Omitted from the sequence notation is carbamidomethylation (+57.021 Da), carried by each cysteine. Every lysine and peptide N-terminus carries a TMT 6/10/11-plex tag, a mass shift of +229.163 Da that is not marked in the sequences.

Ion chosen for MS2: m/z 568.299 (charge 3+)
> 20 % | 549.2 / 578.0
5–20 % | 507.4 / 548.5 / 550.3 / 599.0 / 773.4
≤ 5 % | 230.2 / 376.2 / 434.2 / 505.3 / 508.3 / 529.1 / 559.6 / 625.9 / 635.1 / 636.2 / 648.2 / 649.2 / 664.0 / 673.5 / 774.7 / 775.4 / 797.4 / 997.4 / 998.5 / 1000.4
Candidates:
1) FGDPVVQSDMK with a sodium ion in place of a proton (+21.982 Da); the site is not settled [90%]
Protein match: Heat shock 70 kDa protein 1A (HSPA1A, P0DMV8)
Position in protein: 78-88
Species: Homo sapiens
Precursor neutral mass: 1701.875 Da
Peak annotations: 376.2 (y1); 507.4 (y2); 578.0 (y8++); 635.1 (y9++); 434.2 (b2); 549.2 (b3); 599.0 (b9++); 508.3 (y2 isotope); 550.3 (b3 isotope)

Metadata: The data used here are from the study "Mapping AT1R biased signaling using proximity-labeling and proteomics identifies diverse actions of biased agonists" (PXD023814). The sample originates from Homo sapiens. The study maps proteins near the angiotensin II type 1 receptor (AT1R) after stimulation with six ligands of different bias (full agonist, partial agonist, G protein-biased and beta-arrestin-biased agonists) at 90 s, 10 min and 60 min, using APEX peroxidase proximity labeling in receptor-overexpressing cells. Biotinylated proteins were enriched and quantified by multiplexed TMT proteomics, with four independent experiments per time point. Recorded for this sample: material: cells (streptavidin-enriched proximity-labeled proteins); genotype: doxycycline-inducible AT1R-APEX overexpression; extract: biotin-streptavidin enrichment; method: TMT multiplexed labeling, Orbitrap. Proteolysis: trypsin. Which fragmentation method? CID. Expect fragment mass errors of up to 0.5 m/z.